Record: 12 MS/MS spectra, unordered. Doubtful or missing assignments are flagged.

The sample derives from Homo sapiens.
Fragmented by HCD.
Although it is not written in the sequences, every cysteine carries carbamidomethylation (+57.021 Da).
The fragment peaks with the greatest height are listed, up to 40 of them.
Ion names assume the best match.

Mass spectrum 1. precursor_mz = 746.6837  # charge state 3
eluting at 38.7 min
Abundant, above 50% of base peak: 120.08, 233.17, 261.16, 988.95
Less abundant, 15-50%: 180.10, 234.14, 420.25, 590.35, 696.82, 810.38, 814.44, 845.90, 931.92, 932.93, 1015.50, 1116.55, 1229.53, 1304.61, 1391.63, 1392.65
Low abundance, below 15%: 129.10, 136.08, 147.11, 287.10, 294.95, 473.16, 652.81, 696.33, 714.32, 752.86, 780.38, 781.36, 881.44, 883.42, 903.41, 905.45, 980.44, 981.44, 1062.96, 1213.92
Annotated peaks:
immonium F: 120.08
y(1)-H2O: 129.10
y(1): 147.11
a(2): 233.17
y(2): 234.14
b(2): 261.16
internal NGD: 287.10
y(4): 420.25
y(6): 590.35
y(13)++: 696.82
y(8): 814.44
y(19)-H2O++: 980.44
y(13): 1392.65
First choice: IFNGDADLSGM[+15.9949]TWSHGLSVSK
Probability: 90%
Bond coverage: 7 of 20 | Order taken from the database: I1-F2, N3-L8, S9-W13, S14-H15, G16-L17, S18-V19

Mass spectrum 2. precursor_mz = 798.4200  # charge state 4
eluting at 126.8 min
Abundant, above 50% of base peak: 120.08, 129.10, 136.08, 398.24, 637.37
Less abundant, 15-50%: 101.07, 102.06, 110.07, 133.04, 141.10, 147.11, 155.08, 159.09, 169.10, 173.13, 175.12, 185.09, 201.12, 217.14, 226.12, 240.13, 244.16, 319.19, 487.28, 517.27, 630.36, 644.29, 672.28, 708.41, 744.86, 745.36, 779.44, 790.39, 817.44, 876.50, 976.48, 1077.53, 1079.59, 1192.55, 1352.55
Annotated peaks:
immonium Q: 101.07
immonium E: 102.06
immonium H: 110.07
y(1)-H2O: 129.10
y(1): 147.11
internal APG: 226.12
internal PAA: 240.13
y(2): 244.16
y(7)++: 319.19
y(4): 398.24
y(11)++: 487.28
y(7): 637.37
y(8): 708.41
y(9): 779.44
y(10): 876.50
First choice: SSPSEILQELGKGSTHPQPGVSPPAAPAAPGPK at M+1
Probability: 90%
Bond coverage: 8 of 32 | Order taken from the database: S1-S22, P27-A29, P30-G31

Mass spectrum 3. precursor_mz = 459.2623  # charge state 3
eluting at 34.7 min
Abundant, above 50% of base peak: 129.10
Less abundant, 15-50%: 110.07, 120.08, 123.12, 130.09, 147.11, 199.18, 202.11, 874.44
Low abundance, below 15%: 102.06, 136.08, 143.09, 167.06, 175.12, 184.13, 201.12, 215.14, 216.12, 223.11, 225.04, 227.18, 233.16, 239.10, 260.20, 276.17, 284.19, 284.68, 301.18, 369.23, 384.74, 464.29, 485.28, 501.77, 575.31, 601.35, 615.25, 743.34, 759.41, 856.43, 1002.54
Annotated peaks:
immonium H: 110.07
immonium F: 120.08
y(1)-H2O: 129.10
y(1)-NH3: 130.09
y(1): 147.11
a(2): 199.18
b(2): 227.18
y(2): 260.20
y(5)++: 301.18
y(4): 464.29
y(9)++: 501.77
y(10)++: 575.31
y(5): 601.35
y(7): 759.41
y(8)-H2O: 856.43
y(8): 874.44
y(9): 1002.54
First choice: LLFKDSAHGFLK
Probability: 99%
Bond coverage: 8 of 11 | Order taken from the database: S6-A7, G9-F10

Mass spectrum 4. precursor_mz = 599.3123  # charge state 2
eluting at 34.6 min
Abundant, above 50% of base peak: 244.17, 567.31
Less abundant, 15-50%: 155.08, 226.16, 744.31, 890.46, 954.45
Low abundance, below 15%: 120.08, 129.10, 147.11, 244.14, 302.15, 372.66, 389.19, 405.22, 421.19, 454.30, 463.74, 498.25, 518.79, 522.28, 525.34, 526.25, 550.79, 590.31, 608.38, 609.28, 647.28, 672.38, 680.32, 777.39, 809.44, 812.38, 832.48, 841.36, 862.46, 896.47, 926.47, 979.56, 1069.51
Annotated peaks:
immonium F: 120.08
y(1)-H2O: 129.10
y(1): 147.11
b(2): 155.08
y(2)-H2O: 226.16
y(2): 244.17
b(3): 302.15
b(7)++: 372.66
b(4): 389.19
y(7)++: 405.22
b(8)++: 421.19
y(4): 454.30
a(5): 498.25
y(10)-CH4SO++: 518.79
y(9)++: 522.28
y(5): 525.34
b(5): 526.25
y(10)++: 550.79
precursor-CH4SO++: 567.31
precursor-H2O++: 590.31
y(6)-CH4SO: 608.38
b(6)-CH4SO: 609.28
y(6): 672.38
b(7)-CH4SO: 680.32
b(7): 744.31
y(7): 809.44
y(8)-CH4SO: 832.48
b(8): 841.36
b(9)-CH4SO: 890.46
y(8): 896.47
a(9): 926.47
b(9): 954.45
First choice: PGFSHM[+15.9949]APLPK
Probability: 99%
Bond coverage: 10 of 10 | Order taken from the database: none

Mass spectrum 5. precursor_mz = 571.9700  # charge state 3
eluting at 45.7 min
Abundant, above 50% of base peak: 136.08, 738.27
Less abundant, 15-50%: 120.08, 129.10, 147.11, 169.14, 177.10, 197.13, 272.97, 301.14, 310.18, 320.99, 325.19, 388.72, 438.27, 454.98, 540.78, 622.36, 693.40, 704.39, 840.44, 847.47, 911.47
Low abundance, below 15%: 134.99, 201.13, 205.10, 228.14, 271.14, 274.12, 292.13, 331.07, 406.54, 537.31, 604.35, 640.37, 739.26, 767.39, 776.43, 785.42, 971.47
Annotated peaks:
y(1)-H2O: 129.10
immonium Y: 136.08
y(1): 147.11
a(2): 169.14
b(2): 197.13
internal VQ: 228.14
internal GVN: 271.14
y(2): 310.18
b(3): 325.19
b(4): 438.27
y(4): 537.31
b(6)-H2O: 622.36
b(6): 640.37
y(6): 693.40
b(7)-H2O: 785.42
y(7): 840.44
y(8)-CH4SO: 847.47
y(8): 911.47
First choice: PVQLTTYAM[+15.9949]GVNIYK
Probability: 99%
Bond coverage: 10 of 14 | Order taken from the database: P1-V2, G10-V11, N12-I13

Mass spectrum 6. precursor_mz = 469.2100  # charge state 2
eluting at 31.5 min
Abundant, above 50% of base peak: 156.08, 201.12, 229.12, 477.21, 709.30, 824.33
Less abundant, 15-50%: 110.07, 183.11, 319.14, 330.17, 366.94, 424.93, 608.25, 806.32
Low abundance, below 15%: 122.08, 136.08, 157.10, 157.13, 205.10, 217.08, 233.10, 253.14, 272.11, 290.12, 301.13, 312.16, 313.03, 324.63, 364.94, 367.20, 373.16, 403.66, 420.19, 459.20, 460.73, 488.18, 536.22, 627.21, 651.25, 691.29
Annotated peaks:
immonium H: 110.07
immonium Y: 136.08
y(1): 156.08
a(2): 201.12
internal TM-CO: 205.10
internal DT: 217.08
b(2): 229.12
internal TM: 233.10
internal TMG-H2O: 272.11
internal TMG: 290.12
y(2)-H2O: 301.13
b(3)-H2O: 312.16
y(2): 319.14
b(3): 330.17
y(7)-H2O++: 403.66
y(3): 420.19
y(4)-H2O: 459.20
y(4): 477.21
y(5): 608.25
y(6)-H2O: 691.29
y(6): 709.30
y(7)-H2O: 806.32
y(7): 824.33
First choice: IDTMGTYH
Probability: 99%
Bond coverage: 7 of 7 | Order taken from the database: none

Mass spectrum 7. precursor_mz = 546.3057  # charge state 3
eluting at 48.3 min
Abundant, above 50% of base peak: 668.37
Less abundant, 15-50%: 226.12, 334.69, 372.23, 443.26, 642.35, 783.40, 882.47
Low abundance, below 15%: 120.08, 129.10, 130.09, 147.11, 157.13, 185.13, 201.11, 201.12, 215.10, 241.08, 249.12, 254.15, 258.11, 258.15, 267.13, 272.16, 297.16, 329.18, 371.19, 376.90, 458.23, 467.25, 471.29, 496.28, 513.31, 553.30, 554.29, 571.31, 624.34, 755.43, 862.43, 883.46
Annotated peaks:
y(1)-H2O: 129.10
y(1)-NH3: 130.09
y(1): 147.11
a(2): 157.13
b(2): 185.13
internal SL: 201.12
internal VD: 215.10
internal PQ: 226.12
b(3)-H2O: 254.15
internal QE: 258.11
y(2)-NH3: 258.15
b(3): 272.16
internal PQA: 297.16
internal SLQ: 329.18
y(6)++: 334.69
internal LQE: 371.19
y(3): 372.23
y(4): 443.26
internal SLQE: 458.23
b(5)-NH3: 496.28
b(5): 513.31
y(5)-NH3: 554.29
y(5): 571.31
b(6)-H2O: 624.34
b(6): 642.35
y(6): 668.37
b(7): 755.43
y(7): 783.40
y(8): 882.47
First choice: LASLQELVDPQAPQK
Probability: 99%
Bond coverage: 11 of 14 | Order taken from the database: L1-A2, L4-Q5, P13-Q14

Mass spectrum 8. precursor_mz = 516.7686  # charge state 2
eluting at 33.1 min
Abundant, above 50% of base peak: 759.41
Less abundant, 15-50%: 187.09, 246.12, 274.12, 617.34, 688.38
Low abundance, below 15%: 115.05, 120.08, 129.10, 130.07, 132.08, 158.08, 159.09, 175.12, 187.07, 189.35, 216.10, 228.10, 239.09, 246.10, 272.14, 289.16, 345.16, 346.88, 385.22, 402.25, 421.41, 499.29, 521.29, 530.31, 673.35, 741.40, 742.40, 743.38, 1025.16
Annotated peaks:
immonium W: 159.09
y(1): 175.12
internal SQ: 216.10
a(2): 246.12
y(2)-NH3: 272.14
b(2): 274.12
y(2): 289.16
b(3): 345.16
y(3)-NH3: 385.22
y(3): 402.25
y(4): 530.31
y(5): 617.34
y(6): 688.38
y(7)-H2O: 741.40
y(7): 759.41
First choice: SWAASQINR
Probability: 99%
Bond coverage: 7 of 8 | Order taken from the database: S1-W2

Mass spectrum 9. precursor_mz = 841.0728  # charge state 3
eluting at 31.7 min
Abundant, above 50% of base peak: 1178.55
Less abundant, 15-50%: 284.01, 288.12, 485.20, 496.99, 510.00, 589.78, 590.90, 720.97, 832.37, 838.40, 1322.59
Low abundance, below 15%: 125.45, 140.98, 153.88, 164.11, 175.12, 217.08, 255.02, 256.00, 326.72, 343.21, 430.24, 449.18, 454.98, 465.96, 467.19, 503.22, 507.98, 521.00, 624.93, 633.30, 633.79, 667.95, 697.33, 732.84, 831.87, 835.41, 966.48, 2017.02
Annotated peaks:
y(1): 175.12
internal SE: 217.08
internal SEA: 288.12
y(3): 343.21
y(4): 430.24
internal PDQGS: 485.20
y(11)++: 589.78
y(12)++: 633.30
y(12)++ iso1: 633.79
y(14)++: 697.33
y(15)++: 732.84
y(17)-H2O++: 831.87
y(17)-NH3++: 832.37
y(8): 838.40
y(9): 966.48
y(11): 1178.55
y(13): 1322.59
First choice: AAEKAQLKSEAAGSPDQGSTYSPAR at M+1
Probability: 60%
Other contenders: AAEKAQ[+0.9840]LKSEAAGSPDQGSTYSPAR (30%)

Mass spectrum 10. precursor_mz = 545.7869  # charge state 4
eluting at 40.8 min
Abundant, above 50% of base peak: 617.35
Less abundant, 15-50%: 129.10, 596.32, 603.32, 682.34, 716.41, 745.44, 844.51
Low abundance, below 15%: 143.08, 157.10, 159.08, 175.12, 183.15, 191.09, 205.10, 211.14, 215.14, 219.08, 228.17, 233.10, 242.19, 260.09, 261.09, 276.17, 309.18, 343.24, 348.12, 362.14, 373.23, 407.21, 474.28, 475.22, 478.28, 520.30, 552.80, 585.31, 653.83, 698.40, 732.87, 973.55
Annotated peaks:
internal TG: 159.08
y(1): 175.12
internal PI-CO: 183.15
internal SM-CO: 191.09
internal TM-CO: 205.10
internal PI: 211.14
internal LT: 215.14
internal SM: 219.08
internal VK: 228.17
internal TM: 233.10
b(2): 242.19
internal GDS: 260.09
internal ME: 261.09
y(2): 276.17
y(5)++: 309.18
b(3): 343.24
internal SME: 348.12
internal TME: 362.14
y(6)++: 373.23
y(3): 407.21
b(4): 474.28
internal LTME: 475.22
y(8)-H2O++: 478.28
y(4): 520.30
y(9)++: 552.80
b(5)-H2O: 585.31
y(10)++: 596.32
b(5): 603.32
y(5): 617.35
y(11)++: 653.83
y(12)++: 682.34
b(6)-H2O: 698.40
b(6): 716.41
y(13)++: 732.87
y(6): 745.44
y(7): 844.51
y(8): 973.55
First choice: KLTMELTGDSMEVKPIMTR
Probability: 99%
Bond coverage: 17 of 18 | Order taken from the database: K1-L2

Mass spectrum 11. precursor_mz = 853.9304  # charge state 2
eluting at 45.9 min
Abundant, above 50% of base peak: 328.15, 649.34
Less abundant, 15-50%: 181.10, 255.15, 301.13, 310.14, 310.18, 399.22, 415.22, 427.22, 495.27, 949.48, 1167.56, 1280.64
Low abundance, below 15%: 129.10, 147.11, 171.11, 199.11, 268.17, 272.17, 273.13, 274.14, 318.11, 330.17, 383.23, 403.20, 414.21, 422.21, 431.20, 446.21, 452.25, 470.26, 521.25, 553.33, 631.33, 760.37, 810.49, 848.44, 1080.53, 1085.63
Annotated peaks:
y(1)-H2O: 129.10
y(1): 147.11
a(2): 171.11
b(2)-H2O: 181.10
b(2): 199.11
b(3)-H2O: 310.14
b(3): 328.15
internal TEV: 330.17
a(4): 399.22
b(4): 427.22
internal PGPGH: 446.21
y(5): 495.27
y(7): 649.34
y(8)-NH3: 760.37
y(9): 848.44
y(10): 949.48
y(11): 1080.53
y(12): 1167.56
y(13): 1280.64
First choice: PTEVLSMTAQPGPGHGK
Probability: 99%
Bond coverage: 10 of 16 | Order taken from the database: P1-T2, A9-Q10, P11-G12, P13-G16

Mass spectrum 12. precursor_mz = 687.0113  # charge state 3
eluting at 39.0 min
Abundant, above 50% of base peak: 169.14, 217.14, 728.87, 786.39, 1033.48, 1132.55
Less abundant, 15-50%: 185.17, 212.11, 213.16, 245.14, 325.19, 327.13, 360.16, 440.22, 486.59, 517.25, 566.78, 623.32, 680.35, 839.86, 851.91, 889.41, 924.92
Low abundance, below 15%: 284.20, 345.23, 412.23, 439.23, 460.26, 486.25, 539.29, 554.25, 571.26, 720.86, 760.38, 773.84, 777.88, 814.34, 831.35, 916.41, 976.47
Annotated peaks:
internal IV-CO: 185.17
internal PN: 212.11
internal IV: 213.16
internal IM-CO: 217.14
internal IM: 245.14
internal PNI: 325.19
internal DPN: 327.13
y(3): 345.23
internal IMD: 360.16
internal DPNI: 440.22
y(4): 460.26
y(9)++: 517.25
y(10)++: 566.78
y(5): 623.32
y(12)++: 680.35
y(13)++: 728.87
y(6): 760.38
y(14)++: 786.39
y(15)++: 851.91
y(8): 976.47
y(9): 1033.48
y(10): 1132.55
First choice: SRIMDPNIVGSEHYDVAR
Probability: 99%
Bond coverage: 11 of 17 | Order taken from the database: S1-I3, N7-I8, S11-E12, V16-R18